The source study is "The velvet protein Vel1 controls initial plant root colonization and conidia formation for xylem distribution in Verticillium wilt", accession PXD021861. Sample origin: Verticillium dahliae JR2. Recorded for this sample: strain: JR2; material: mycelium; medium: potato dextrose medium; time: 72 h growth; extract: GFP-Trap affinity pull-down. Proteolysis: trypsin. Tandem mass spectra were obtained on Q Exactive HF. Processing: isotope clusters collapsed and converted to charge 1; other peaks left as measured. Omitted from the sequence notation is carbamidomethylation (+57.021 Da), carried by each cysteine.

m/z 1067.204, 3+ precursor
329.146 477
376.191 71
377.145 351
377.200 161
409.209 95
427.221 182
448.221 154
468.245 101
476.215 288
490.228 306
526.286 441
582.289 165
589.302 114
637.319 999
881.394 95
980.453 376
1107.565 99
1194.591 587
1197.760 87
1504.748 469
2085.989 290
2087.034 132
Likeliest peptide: VNDFIPISEVPGIAENPNVTLVEDPYTEK (confidence 0.90)
Mods: none
Calculated monoisotopic mass: 3198.5972 Da
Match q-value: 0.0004
Organism: Verticillium dahliae
Measured neutral mass: 3198.590 Da
Order not shown by the fragments: V1-D3, P6-N16, P17-V19, T20-L21, E23-D24, P25-Y26, T27-K29
Peak identities: 637.319 y5 | 1194.591 y10 | 329.146 b3 | 1504.748 y13 | 526.286 internal-PISEV | 980.453 y8 | 377.145 internal-NDF | 490.228 internal-NDFI | 476.215 b4 | 427.221 internal-PISE | 582.289 internal-PGIAEN | 377.200 y3 | 448.221 a4 | 589.302 b5 | 468.245 internal-PGIAE | 881.394 y7